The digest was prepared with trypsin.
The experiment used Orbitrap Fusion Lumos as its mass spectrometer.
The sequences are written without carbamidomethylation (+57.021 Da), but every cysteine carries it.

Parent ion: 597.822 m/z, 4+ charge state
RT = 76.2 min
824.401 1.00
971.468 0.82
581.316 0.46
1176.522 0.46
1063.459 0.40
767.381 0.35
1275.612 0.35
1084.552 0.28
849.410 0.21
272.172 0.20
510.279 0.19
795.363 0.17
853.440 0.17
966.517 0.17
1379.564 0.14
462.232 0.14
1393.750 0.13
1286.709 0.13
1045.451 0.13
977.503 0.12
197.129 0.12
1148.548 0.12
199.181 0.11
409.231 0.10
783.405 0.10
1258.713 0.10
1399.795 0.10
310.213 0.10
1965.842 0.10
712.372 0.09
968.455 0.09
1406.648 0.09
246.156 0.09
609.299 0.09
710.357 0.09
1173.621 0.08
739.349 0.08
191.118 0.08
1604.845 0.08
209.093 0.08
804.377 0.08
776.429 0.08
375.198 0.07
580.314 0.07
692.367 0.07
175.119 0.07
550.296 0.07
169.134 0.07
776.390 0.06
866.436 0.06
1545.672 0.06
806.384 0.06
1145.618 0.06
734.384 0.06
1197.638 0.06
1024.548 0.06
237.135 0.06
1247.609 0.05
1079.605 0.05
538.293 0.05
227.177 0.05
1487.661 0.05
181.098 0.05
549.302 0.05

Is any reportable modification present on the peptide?
No, there is none to report.

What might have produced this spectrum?
QPILDANDKPVILFGGEATHPR
Estimated confidence: high, 99%

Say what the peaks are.
y1+ +R 175.119, y2+ +P 272.172, y3+ +H 409.231, y4+ +T 510.279, y5+ +A 581.316, y6+ +E 710.357, y7+ +G 767.381, y8+ +G 824.401, y9+ +F 971.468, y10+ +L 1084.552, y11+ +I 1197.638, y13+ +PV 1393.750, y8-H2O+ 806.384, b2-NH3+ 209.093, b5-H2O+ 549.302, b7-H2O+ 734.384, b8-H2O+ 849.410, b9-H2O+ 977.503, b11-H2O+ 1173.621, b12-H2O+ 1286.709, b13-H2O+ 1399.795, int PV-CO 169.134, int PV 197.129, int IL-CO 199.181, int IL 227.177, int PVI 310.213
Looks chimeric with: TEHTQNHSQIVMAEAMTYAVK [z=4] - y6+ 712.372, y7+ 783.405, b9+ 1063.459, b11+ 1275.612, b12+ 1406.648